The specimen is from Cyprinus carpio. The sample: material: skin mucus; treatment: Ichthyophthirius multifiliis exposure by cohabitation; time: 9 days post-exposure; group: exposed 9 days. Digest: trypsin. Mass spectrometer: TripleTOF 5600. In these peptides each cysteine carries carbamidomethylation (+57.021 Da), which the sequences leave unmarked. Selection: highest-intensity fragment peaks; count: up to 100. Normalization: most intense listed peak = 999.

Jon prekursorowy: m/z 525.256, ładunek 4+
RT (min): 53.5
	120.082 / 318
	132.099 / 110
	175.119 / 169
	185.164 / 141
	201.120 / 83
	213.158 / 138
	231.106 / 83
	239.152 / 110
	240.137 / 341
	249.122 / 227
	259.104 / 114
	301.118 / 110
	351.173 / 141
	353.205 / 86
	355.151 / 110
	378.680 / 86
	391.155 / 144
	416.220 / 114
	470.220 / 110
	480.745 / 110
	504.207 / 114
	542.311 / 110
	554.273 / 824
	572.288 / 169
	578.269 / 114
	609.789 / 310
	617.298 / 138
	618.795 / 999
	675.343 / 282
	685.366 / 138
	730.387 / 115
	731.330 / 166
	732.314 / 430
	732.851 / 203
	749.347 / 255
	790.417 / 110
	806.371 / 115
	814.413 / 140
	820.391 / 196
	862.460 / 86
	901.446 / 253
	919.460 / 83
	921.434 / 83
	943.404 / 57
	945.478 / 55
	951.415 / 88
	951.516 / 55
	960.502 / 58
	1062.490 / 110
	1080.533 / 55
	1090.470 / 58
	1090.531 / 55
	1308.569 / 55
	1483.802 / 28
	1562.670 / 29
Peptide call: QKTEFDIEFEELERER (confidence 99%)
Mods: none
Molecular formula: C91H140N24O33
Calculated monoisotopic mass: 2097.0015 Da
Intensity explained: 61%
Measured neutral mass: 2096.995 Da
Residues the ladder does not order: Q1-K2, T3-F5, E11-E15
Assigned peaks: Imm-F = 120.08, y1 = 175.12, b2-18 = 239.15, b2-17 = 240.14, y6^2 = 416.22, b4-17 = 470.22, y7^2 = 480.75, y8^2 = 554.27, y4-17 = 572.29, y9-18^2 = 609.79, b5-17 = 617.30, y9^2 = 618.80, y10^2 = 675.34, y5-17 = 685.37, b6-18 = 731.33, b6-17 = 732.31, y11^2 = 732.85, b6 = 749.35, y6-17 = 814.41, y14^2 = 921.43, y8-17 = 1090.53